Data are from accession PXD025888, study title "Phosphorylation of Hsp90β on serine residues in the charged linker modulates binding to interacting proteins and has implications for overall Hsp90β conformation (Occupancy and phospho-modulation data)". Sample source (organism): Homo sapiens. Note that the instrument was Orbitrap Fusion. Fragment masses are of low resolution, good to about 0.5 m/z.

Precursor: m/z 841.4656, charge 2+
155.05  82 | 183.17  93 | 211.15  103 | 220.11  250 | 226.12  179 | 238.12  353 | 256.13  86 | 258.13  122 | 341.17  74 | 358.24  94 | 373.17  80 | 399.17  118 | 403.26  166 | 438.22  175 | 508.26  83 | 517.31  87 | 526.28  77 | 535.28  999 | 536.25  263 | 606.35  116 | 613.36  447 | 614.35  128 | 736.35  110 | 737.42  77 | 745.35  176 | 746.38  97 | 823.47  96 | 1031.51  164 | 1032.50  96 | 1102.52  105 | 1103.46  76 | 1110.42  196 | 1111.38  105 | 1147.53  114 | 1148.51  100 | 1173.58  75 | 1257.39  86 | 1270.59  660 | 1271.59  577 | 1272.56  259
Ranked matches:
#1 SSTK(+8)PAAGGTAPLPPWK(+8) (confident, 99%)
Molecular formula: C64[13C]12H120N16[15N]4O22
Error: -0.2 ppm
Share of listed intensity explained: 55%
Backbone bonds with an ion: 9 of 16
Residues whose order the peaks leave open: S1-K4, G8-A11, P12-L13
Fragment matches: y1+ at 155.05; y2+ at 341.17; y3+ at 438.22; y4+ at 535.28; y6+ at 745.35; y10+ at 1031.51; y11+ at 1102.52; y12+ at 1173.58; y13+ at 1270.59; b13+ at 1147.53; y4-H2O+ at 517.31; b3-H2O+ at 258.13; y4+ 13C at 536.25; y6+ 13C at 746.38; y10+ 13C at 1032.50; y11+ 13C at 1103.46; b13+ 13C at 1148.51; y13+ 13C at 1271.59